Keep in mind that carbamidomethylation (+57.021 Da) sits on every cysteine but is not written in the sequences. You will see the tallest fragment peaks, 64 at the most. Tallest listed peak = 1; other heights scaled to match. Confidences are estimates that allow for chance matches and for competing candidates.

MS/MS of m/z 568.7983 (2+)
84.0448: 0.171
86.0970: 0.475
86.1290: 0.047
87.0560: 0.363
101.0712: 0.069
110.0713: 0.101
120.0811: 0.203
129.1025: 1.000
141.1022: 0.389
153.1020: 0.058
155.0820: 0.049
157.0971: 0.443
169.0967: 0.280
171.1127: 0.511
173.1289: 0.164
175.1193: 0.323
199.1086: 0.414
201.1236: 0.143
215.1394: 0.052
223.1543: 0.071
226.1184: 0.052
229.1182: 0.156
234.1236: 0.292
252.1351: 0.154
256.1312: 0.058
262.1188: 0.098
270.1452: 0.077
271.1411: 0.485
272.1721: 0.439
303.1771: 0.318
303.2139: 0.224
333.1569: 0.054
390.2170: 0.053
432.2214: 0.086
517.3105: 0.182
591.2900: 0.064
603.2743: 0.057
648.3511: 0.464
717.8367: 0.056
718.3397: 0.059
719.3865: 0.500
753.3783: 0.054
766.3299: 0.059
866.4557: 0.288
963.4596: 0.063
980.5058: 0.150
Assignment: GVNFAMVDRK
Posterior probability: 99%
Other possibilities: -
Precursor mass error: +1.1 ppm
Matched intensity: 49%
Bonds covered: 6 of 9
Observed mass: 1135.582 Da
Order not shown by the fragments: G1-V2, V7-D8, R9-K10
Labelled peaks:
- 87.0560: imm(N)
- 120.0811: imm(F)
- 129.1025: a2
- 157.0971: b2
- 234.1236: int. NF-CO
- 262.1188: int. NF
- 271.1411: b3
- 303.2139: y2
- 333.1569: int. NFA
- 432.2214: int. VNFA
- 517.3105: y4
- 648.3511: y5
- 719.3865: y6
- 866.4557: y7
- 980.5058: y8

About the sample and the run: Origin (species): Microbacterium sp. Experimental condition: strain: HG3. Peptides were produced with trypsin as the protease. Source instrument: Q Exactive HF.